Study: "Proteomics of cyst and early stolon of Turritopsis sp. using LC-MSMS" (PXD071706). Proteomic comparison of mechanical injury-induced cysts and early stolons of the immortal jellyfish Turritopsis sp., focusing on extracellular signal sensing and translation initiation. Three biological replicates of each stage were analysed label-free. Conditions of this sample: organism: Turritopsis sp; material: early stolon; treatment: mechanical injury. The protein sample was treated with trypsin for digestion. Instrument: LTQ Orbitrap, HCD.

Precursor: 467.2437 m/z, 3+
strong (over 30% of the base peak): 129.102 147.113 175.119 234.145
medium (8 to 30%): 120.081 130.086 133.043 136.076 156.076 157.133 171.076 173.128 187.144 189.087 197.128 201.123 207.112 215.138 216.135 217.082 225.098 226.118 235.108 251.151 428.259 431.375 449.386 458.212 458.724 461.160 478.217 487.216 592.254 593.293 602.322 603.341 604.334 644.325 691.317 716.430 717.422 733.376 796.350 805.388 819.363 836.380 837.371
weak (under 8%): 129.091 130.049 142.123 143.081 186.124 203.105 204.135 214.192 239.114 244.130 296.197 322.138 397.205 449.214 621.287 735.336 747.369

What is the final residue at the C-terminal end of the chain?
Arginine (R)

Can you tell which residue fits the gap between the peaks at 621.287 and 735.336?
Subtraction gives 114.049, which matches the residue mass of asparagine (N) (114.043).

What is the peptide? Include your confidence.
LTVLHTNDHHGR (confidence 0.99)

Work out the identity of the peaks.
- 175.119: y1
- 187.144: a2
- 197.128: b2-H2O
- 215.138: b2
- 296.197: b3-H2O
- 478.217: y8-H2O(2+)
- 487.216: y8(2+)
- 593.293: y10(2+)
- 621.287: y5
- 735.336: y6
- 819.363: y7-NH3
- 836.380: y7

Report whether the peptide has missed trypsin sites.
There are none.

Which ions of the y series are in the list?
y1, y5, y6, y7, y8 and y10.

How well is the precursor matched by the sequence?
Computed m/z 467.2445, giving -1.7 ppm error.